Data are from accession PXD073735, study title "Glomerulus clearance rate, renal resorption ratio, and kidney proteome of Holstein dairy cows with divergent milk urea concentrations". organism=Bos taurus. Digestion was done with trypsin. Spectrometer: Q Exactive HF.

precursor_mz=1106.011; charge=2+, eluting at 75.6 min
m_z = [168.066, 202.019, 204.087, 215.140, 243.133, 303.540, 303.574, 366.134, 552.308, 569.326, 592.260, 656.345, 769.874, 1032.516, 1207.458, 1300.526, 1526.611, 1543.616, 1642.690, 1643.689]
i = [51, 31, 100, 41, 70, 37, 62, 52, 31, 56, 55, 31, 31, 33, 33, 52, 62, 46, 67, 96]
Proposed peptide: ELLNVVQDYTWEENSDEK
Probability: 90%
Runners-up: none found
Modified residues: none
Molecular formula: C96H143N23O37
Theoretical neutral mass: 2210.0015 Da
Cleavages seen: 5 of 17
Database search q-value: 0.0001
From protein: VPS35 endosomal protein-sorting factor-like (VPS35L, A0ABI0NJF3)
Measured neutral mass: 2210.007 Da
Residues whose order the peaks leave open: E1-L2, L3-V5, Q7-D8, Y9-E13, N14-K18
Fragment assignments: 1643.689: y_13 isotope | 243.133: b_2 | 1642.690: y_13 | 1526.611: y_12-NH3 | 569.326: b_5 | 592.260: y_5 | 1300.526: y_10 | 1543.616: y_12 | 215.140: a_2 | 552.308: b_5-NH3